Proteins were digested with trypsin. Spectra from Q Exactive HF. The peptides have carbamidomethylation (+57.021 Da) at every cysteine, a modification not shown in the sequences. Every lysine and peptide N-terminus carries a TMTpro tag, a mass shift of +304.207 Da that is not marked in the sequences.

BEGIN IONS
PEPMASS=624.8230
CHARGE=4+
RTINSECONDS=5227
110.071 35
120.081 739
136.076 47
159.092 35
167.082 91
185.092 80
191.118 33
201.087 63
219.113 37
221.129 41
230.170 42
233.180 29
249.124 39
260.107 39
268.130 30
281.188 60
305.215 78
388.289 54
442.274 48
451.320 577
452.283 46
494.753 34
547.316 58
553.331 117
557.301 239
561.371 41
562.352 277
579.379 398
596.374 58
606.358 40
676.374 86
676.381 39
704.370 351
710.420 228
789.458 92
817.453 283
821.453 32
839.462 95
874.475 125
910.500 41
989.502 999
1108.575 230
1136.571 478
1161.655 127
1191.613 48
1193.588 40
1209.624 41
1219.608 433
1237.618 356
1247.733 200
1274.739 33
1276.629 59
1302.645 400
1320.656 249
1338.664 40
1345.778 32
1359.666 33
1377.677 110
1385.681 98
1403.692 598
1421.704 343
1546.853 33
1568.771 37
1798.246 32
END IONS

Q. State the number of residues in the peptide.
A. Residues: 16.

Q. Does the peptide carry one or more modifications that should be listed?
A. No reportable modification.

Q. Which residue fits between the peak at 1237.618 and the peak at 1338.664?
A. The gap equals 101.046 and corresponds to threonine (T), which has a residue mass of 101.048.

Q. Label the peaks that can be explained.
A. 110.071 immonium H; 120.081 immonium F; 191.118 internal-FA-CO; 201.087 internal-AE; 219.113 internal-FA; 221.129 internal-FT-CO; 249.124 internal-FT; 260.107 internal-MQ; 305.215 whole tag; 442.274 b(1); 451.320 y(1); 557.301 b(2); 561.371 y(2)-H2O; 562.352 y(2)-NH3; 579.379 y(2); 676.374 a(3); 704.370 b(3); 710.420 y(3); 789.458 a(4); 817.453 b(4); 821.453 y(4)-H2O; 839.462 y(4); 874.475 b(5); 910.500 y(5); 989.502 b(6); 1108.575 a(7); 1136.571 b(7); 1209.624 a(8); 1219.608 b(8)-H2O; 1237.618 b(8); 1320.656 b(9)-H2O; 1338.664 b(9); 1421.704 b(10)-H2O; 1568.771 b(11)-H2O

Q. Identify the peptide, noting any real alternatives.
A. HDFIGDFTTTFAEMQK (0.99)

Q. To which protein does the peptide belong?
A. Copine-7 (Cpne7, H1UBN0), residues 237 to 252.

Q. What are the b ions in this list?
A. b1, b2, b3, b4, b5, b6, b7, b8 and b9.

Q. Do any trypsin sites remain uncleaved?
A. There are none.